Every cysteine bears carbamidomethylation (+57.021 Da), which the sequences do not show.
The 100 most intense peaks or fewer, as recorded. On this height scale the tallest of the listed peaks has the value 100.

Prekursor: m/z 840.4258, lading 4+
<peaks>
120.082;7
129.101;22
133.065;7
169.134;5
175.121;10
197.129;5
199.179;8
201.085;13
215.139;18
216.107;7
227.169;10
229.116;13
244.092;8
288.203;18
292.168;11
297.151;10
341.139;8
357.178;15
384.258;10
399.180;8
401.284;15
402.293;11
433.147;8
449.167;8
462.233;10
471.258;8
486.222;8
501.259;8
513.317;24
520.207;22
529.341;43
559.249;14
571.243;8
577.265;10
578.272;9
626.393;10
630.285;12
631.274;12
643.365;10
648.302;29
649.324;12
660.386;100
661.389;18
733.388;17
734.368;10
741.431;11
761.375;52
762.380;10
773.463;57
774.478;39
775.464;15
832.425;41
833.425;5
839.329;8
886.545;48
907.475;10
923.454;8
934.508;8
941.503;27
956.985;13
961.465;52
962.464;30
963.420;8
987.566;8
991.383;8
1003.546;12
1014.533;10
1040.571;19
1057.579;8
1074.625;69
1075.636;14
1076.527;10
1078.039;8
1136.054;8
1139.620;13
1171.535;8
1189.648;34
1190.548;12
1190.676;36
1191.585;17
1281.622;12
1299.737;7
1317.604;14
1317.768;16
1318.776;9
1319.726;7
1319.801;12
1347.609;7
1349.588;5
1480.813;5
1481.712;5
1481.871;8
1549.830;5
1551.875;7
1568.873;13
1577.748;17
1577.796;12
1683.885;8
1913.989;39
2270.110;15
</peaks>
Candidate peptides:
  KAFDDAIAELDQLTEDSYKDSTLIM[Oxidation]QLLR - high, 90%
Error: +2.7 ppm; Explained intensity: 27%; Order not shown by the fragments: K1-D4, L10-M25
Peak annotations:
b9	961.465
b7	761.375
y4	529.341
b8	832.425
b9 isotope	962.464
b6	648.302
y2	288.203
a7	733.388
internal-LDQ	357.178
y3	401.284
b5-H2O	559.249
b6-H2O	630.285
b6-NH3	631.274
b4	462.233
b7 isotope	762.380
b5	577.265
y1	175.121
y3-NH3	384.258
internal-AFDD	449.167
internal-ELDQ	486.222
imm(F)	120.082
b8 isotope	833.425

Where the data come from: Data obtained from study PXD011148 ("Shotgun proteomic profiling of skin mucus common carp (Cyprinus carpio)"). Organism: Cyprinus carpio. Sample details: material: skin mucus; treatment: Ichthyophthirius multifiliis exposure by cohabitation; time: 9 days post-exposure; group: exposed 9 days. The proteins had been digested by trypsin. The mass spectrometer used for acquisition was TripleTOF 5600.